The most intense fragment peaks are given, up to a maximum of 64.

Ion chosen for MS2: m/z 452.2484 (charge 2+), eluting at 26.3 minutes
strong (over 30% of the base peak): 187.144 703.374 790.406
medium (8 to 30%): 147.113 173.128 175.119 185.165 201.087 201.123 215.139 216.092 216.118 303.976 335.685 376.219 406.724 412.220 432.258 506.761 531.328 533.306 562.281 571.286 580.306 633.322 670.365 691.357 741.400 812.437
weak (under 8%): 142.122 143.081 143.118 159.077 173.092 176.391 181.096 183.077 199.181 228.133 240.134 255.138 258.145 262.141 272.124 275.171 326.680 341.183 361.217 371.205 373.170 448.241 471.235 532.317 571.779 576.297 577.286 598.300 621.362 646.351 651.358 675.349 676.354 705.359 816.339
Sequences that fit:
1) LSGDVAVSR (very strong)
PTMs: none
Chemical formula: C37H66N12O14
Mass error: +0.1 ppm
Explained intensity: 24%
Order not fixed by the main ion series: V7-S8
Marked peaks:
ion	m/z
a2	173.13
y1	175.12
b2	201.12
b3-H2O	240.13
b3	258.15
int GDV	272.12
y3	361.22
b4	373.17
y4	432.26
y5	531.33
y6	646.35
y7	703.37
y8	790.41
Likely also present: TIEAEAAHGTVTR, charge 3, m/z 452.57; its peaks: b2 215.14, y5 533.31, y6 670.37, y7 741.40, y8 812.44

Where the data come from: Species of origin: Danio rerio. Sample details: material: photoreceptor outer segments (retina); genotype: bbs1 knockout; time: adult, 5 months; extract: sucrose gradient enriched outer segments. Digestion: trypsin. Acquired on Q Exactive HF with HCD.